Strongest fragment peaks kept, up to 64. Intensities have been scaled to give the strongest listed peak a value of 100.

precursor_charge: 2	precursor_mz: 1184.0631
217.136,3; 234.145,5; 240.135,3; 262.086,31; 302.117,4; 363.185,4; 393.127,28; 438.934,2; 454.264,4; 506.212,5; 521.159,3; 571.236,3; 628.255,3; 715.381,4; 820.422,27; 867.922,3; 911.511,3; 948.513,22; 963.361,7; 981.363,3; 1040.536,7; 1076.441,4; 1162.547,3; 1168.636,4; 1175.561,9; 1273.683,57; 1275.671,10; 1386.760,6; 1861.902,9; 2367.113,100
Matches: {"TC(+57.02)MIDDSGTLPLDKPFNVEKS": "strong, 90%"}
Chemical formula: C101H163N25O36S2; Mass error: -0.7 ppm; Bonds covered: 9 of 20; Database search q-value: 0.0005; Order not shown by the fragments: T1-C2, D5-T9, P11-D13, P15-V18, K20-S21
Peak identities:
234.145 y2
262.086 b2
363.185 y3
393.127 b3
454.264 internal PLDK
506.212 b4
715.381 internal PFNVEK
820.422 y7
948.513 y8
963.361 b9-18
981.363 b9
1076.441 b10-18
1175.561 p-17(2+)
1273.683 y11
1386.760 y12
1861.902 y17
2367.113 p

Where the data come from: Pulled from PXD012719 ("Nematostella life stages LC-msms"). Sample from Nematostella vectensis. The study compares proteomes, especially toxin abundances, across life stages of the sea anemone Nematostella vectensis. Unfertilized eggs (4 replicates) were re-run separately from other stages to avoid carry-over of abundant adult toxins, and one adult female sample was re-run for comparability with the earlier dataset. Peptides were generated by digestion with trypsin. MS instrument: Q Exactive. These are deconvoluted peaks, so an ion of higher charge, the precursor included, can appear at its 1+ m/z.